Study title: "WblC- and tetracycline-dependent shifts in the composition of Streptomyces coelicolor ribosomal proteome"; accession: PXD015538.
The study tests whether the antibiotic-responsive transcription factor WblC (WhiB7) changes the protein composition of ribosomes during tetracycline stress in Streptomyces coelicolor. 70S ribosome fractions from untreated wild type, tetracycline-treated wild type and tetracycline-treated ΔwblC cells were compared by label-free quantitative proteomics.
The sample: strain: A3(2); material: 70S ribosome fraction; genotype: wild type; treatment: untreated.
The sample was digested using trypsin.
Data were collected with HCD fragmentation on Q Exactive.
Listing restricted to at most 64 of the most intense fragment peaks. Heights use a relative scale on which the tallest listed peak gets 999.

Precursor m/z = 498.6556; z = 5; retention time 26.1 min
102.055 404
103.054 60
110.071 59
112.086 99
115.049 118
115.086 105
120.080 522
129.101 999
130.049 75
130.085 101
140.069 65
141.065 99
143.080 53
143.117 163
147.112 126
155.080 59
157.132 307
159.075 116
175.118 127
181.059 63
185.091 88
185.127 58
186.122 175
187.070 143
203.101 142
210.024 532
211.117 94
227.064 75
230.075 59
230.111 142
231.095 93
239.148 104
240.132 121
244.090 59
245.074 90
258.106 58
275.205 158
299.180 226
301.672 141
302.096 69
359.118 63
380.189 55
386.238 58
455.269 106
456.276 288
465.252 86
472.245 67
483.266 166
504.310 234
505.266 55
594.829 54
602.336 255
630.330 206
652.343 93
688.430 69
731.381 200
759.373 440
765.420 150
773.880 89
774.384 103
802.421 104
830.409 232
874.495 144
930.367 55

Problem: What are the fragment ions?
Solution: {"147.112": "y1", "275.205": "y2", "504.310": "y4", "688.430": "y6", "874.495": "y8", "594.829": "y11++", "652.343": "y12++", "773.880": "y15++", "143.080": "b2", "299.180": "b3", "483.266": "b5", "630.330": "b6", "759.373": "b7", "380.189": "b7++", "830.409": "b8", "472.245": "b9++", "129.101": "y1-H2O", "130.085": "y1-NH3", "386.238": "y3-NH3", "465.252": "b5-H2O", "115.086": "a2", "455.269": "a5", "602.336": "a6", "731.381": "a7", "244.090": "internal-GGE", "258.106": "internal-GEA", "302.096": "internal-GED", "359.118": "internal-GGED", "102.055": "immonium E", "112.086": "immonium R-NH3", "120.080": "immonium F", "774.384": "y15++ iso1"}

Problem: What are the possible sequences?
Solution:
1) AARPSFEAIGGEDEGKGEAITQKK [0.99]

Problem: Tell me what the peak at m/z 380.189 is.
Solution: mz=380.189; ion=b7++; description=the first 7 residues (AARPSFE), charge 2+